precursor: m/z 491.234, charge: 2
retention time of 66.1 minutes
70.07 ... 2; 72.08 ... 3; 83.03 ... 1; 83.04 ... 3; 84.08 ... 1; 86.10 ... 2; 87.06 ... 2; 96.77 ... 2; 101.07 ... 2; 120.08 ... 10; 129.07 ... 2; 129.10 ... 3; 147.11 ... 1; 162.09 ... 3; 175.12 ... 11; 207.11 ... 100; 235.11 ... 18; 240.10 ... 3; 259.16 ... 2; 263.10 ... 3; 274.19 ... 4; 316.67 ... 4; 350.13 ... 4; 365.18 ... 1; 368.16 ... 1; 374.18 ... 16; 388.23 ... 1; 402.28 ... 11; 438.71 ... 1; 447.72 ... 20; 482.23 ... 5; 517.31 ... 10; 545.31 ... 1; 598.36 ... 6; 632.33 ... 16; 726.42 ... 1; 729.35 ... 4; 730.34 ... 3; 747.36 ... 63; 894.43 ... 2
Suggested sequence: SFDDDKVR - 0.99
Modified residues: none
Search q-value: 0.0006
Precursor neutral mass: 980.453 Da
Cleavage: one end was not made by the enzyme
Order taken from the database: none
Annotation: y1 at 175.12, y2 at 274.19, y3 at 402.28, y4 at 517.31, y4^2+ at 259.16, y5 at 632.33, y5^2+ at 316.67, y6 at 747.36, y6^2+ at 374.18, y7 at 894.43, y7^2+ at 447.72, b2 at 235.11, b3 at 350.13, y6-H2O at 729.35, y6-NH3 at 730.34, y6-H2O^2+ at 365.18, y7-H2O^2+ at 438.71, a2 at 207.11, parent-H2O^2+ at 482.23, int. FD at 263.10, immonium V at 72.08, immonium K-NH3 at 84.08, immonium F at 120.08

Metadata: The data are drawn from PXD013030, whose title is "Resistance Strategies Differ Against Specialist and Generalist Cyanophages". Conditions of this sample: organism: Synechococcus; treatment: cyanophage infection. Cleaved with trypsin. Data were collected with HCD fragmentation on Q Exactive.